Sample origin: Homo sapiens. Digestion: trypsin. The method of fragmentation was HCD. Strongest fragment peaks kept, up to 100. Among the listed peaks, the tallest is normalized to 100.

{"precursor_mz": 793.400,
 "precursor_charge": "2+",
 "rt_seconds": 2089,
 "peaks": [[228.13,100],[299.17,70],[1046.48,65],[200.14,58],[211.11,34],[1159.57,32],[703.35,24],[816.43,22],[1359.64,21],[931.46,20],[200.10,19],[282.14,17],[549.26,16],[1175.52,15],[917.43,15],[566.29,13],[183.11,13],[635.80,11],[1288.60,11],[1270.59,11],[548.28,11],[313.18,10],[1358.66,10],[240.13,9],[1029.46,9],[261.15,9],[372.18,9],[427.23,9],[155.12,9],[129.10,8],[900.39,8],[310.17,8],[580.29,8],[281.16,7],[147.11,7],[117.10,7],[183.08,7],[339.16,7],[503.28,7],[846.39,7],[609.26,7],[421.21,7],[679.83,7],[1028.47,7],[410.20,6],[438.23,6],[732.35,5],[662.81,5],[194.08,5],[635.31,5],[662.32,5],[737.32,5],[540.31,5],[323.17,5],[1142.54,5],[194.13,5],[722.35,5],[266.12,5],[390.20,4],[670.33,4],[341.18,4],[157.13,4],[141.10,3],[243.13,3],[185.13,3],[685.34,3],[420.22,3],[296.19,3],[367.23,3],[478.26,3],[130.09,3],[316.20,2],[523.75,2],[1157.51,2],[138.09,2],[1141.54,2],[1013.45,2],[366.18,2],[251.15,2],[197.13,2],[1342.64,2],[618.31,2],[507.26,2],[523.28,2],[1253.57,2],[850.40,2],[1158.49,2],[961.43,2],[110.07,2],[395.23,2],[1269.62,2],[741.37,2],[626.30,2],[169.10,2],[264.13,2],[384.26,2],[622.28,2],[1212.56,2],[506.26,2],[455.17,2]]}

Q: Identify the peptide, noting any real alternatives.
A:
1) NLAQLN[Deamidated]DIHQQYK | confident

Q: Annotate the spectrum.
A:
147.11: y1
310.17: y2
438.23: y3
566.29: y4
703.35: y5
816.43: y6
931.46: y7
1046.48: y8
523.75: y8 2+
1159.57: y9
580.29: y9 2+
1358.66: y11
679.83: y11 2+
228.13: b2
299.17: b3
427.23: b4
540.31: b5
129.10: y1-H2O
130.09: y1-NH3
420.22: y3-H2O
421.21: y3-NH3
548.28: y4-H2O
549.26: y4-NH3
1028.47: y8-H2O
1029.46: y8-NH3
1142.54: y9-NH3
1269.62: y10-H2O
1270.59: y10-NH3
635.31: y10-H2O 2+
635.80: y10-NH3 2+
211.11: b2-NH3
281.16: b3-H2O
282.14: b3-NH3
410.20: b4-NH3
523.28: b5-NH3
200.14: a2
157.13: internal LA-CO
185.13: internal LA
200.10: internal AQ
251.15: internal IH
266.12: internal HQ
313.18: internal LAQ
366.18: internal DIH
507.26: internal IHQQ
110.07: H immonium